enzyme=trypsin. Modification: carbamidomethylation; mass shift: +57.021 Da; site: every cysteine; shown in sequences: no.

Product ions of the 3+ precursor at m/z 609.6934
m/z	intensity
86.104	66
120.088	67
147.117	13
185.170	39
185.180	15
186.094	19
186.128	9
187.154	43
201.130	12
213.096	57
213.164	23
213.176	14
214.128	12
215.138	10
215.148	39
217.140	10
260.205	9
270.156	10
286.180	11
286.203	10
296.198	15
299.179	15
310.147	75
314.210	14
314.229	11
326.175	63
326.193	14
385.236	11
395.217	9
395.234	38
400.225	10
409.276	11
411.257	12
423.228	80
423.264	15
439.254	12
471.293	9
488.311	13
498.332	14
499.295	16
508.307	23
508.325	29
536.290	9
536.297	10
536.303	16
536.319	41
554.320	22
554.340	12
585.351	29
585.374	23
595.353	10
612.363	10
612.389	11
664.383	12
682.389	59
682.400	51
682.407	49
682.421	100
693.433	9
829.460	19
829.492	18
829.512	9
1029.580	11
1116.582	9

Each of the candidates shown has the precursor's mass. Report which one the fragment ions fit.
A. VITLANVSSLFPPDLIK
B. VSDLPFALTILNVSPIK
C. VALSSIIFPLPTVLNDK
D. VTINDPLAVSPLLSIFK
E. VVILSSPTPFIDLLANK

Answer: A
b and y ions matched to peaks: 11 for A, 2 for B, 1 for C, 4 for D and 1 for E.

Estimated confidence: confident, 99%
Fragment annotation: int. PPDL at 423.228, int. PPD at 310.147, int. PDL at 326.175, y_6 at 682.407, int. PPDLI at 536.319, a_2 at 185.170, y_5 at 585.351, b_2 at 213.164, y_7 at 829.492, int. LAN at 299.179, b_3-H2O at 296.198, b_3 at 314.210, b_5 at 498.332, y_1 at 147.117, y_4 at 488.311, int. PDLI at 439.254, y_6-H2O at 664.383, y_9 at 1029.580, b_4-H2O at 409.276, int. TLA at 286.180, b_6-NH3 at 595.353, a_3 at 286.203, b_6 at 612.363, int. TLAN at 400.225, y_4-NH3 at 471.293, y_2 at 260.205, b_7-H2O at 693.433